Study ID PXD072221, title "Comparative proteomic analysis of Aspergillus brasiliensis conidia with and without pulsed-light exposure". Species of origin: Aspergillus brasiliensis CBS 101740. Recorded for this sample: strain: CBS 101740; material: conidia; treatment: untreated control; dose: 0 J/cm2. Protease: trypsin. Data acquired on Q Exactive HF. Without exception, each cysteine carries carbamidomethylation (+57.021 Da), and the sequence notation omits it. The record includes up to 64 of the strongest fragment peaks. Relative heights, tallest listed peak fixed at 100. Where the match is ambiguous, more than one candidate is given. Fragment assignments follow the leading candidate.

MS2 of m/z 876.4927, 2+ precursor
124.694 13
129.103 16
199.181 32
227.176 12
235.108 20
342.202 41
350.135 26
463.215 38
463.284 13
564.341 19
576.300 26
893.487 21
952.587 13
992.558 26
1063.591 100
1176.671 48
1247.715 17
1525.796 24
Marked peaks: 463.284 = y4, 564.341 = y5, 893.487 = y8, 992.558 = y9, 1063.591 = y10, 1176.671 = y11, 1247.715 = y12, 1525.796 = y14, 227.176 = b2, 342.202 = b3, 576.300 = b5, 129.103 = y1-H2O, 199.181 = a2, 235.108 = internal YA, 350.135 = internal DYA, 463.215 = internal LDYA
Suggested sequence: LLDYAIAVETVTTSKK [0.99]
Theoretical neutral mass: 1750.9717 Da
Bonds covered: 9 of 15
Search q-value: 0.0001
Protein match: ATP citrate synthase (ASPBRDRAFT_113236, A0A1L9V0Q9)
Protein positions: 548-563
Order not fixed by the main ion series: E9-V11, T13-K16